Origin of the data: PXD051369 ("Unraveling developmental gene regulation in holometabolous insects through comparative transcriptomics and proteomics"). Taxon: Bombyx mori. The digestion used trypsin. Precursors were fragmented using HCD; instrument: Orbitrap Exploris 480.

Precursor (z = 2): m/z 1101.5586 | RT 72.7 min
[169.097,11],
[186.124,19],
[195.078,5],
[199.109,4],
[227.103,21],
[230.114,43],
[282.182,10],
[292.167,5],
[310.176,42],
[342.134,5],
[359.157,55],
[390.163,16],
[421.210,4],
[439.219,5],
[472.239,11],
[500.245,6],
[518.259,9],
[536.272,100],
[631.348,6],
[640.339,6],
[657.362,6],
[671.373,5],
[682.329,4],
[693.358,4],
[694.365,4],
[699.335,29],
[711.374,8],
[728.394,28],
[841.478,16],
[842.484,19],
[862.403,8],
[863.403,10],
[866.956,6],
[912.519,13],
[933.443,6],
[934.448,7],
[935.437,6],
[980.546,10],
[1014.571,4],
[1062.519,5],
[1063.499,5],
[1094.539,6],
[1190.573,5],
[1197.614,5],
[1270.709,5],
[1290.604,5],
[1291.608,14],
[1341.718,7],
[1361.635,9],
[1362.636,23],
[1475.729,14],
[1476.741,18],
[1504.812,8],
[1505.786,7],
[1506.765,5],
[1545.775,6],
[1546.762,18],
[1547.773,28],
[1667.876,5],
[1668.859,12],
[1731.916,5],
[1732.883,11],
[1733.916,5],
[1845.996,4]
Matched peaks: {"y2 +YK": 310.176, "y3 +E": 439.219, "y4 +P": 536.272, "y5 +Y": 699.335, "y6 +Y": 862.403, "y7 +A": 933.443, "y10 +TQQ": 1290.604, "y11 +A": 1361.635, "y13 +AL": 1545.775, "b2 +TQ": 230.114, "b3 +E": 359.157, "b4 +L": 472.239, "b5 +K[Carbamidomethyl]": 657.362, "b6 +A": 728.394, "b7 +L": 841.478, "b8 +A": 912.519, "y2-H2O": 292.167, "y3-H2O": 421.210, "y4-H2O": 518.259, "b3-NH3": 342.134, "b6-NH3": 711.374, "internal PE-CO": 199.109, "internal PE": 227.103, "internal YPE": 390.163}
Best match: TQELK[Carbamidomethyl]ALATQQAYYPEYK, probability 0.90
Formula: C100H152N24O32; Calculated monoisotopic mass: 2201.1004 Da; Precursor error: +1.0 ppm; Explained intensity: 56%; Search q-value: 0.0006; Order not shown by the fragments: T1-Q2, T9-Q11, Y17-K18